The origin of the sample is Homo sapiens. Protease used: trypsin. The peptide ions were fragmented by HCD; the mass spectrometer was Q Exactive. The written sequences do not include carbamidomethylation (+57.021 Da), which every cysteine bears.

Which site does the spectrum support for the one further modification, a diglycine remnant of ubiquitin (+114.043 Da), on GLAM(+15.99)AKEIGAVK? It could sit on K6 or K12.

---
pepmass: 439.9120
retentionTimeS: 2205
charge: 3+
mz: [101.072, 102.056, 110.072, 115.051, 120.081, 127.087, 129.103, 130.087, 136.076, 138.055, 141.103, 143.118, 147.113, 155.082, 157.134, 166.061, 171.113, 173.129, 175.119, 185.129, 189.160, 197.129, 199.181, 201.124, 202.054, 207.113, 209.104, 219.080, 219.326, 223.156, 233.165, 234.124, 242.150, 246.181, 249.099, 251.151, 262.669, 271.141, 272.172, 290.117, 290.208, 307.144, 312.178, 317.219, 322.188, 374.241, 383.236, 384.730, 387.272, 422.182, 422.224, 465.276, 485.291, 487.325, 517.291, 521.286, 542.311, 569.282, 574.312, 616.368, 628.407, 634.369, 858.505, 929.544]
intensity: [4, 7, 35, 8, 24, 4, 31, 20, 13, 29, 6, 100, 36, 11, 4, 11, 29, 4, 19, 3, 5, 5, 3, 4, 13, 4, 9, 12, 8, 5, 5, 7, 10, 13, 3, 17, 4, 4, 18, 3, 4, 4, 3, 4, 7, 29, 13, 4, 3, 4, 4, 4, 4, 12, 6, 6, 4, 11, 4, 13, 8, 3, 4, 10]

The signal assigned to y1 at 147.113, y4 at 374.241 and y6 at 616.368 is compatible with K6 and not with K12. Site: K6. Peptide: GLAM(+15.99)AK(+114.04)EIGAVK.

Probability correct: 99%
Annotated peaks: immonium E = 102.06; y1-H2O = 129.10; y1-NH3 = 130.09; a2 = 143.12; y1 = 147.11; b2 = 171.11; b3 = 242.15; y2 = 246.18; AM(+15.99)A internal = 290.12; y3 = 317.22; y4 = 374.24; y8 2+ = 465.28; y5 = 487.33; y10-CH4SO 2+ = 542.31; y10 2+ = 574.31; y6 = 616.37; y7 = 858.51; y8 = 929.54